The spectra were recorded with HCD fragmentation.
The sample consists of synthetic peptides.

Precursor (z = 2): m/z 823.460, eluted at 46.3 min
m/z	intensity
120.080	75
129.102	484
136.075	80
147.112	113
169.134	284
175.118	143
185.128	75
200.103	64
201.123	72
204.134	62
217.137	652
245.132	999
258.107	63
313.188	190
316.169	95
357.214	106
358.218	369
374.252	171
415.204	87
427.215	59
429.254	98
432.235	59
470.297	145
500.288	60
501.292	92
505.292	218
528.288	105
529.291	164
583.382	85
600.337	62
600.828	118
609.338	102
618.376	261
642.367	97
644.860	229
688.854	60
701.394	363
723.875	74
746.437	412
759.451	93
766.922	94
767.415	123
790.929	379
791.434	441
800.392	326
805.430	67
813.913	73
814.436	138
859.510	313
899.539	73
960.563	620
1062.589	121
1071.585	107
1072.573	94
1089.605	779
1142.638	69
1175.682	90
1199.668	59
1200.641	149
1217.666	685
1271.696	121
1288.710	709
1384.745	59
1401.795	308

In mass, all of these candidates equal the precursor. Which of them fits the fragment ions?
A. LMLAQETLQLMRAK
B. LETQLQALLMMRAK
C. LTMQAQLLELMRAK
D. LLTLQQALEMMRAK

Best fit: A
Match counts for b and y ions: 18 for A, 4 for B, 5 for C and 4 for D.

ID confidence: confident, 99%
Fragment matches:
y1 +K: 147.112
y3 +RA: 374.252
y4 +M: 505.292
y5 +L: 618.376
y6 +Q: 746.437
y7 +L: 859.510
y8 +T: 960.563
y9 +E: 1089.605
y10 +Q: 1217.666
y10²⁺: 609.338
y11 +A: 1288.710
y11²⁺: 644.860
y12 +L: 1401.795
y12²⁺: 701.394
y13²⁺ +M: 766.922
b2 +LM: 245.132
b3 +L: 358.218
b4 +A: 429.254
y1-H2O: 129.102
y2-NH3: 201.123
y9-H2O: 1071.585
y9-NH3: 1072.573
y10-H2O: 1199.668
y10-NH3: 1200.641
y10-H2O²⁺: 600.337
y10-NH3²⁺: 600.828
y11-NH3: 1271.696
y12-NH3: 1384.745
a2: 217.137
internal LA: 185.128
internal AQ: 200.103
internal QE: 258.107
internal LAQ: 313.188
internal MLA: 316.169
internal QLMR: 529.291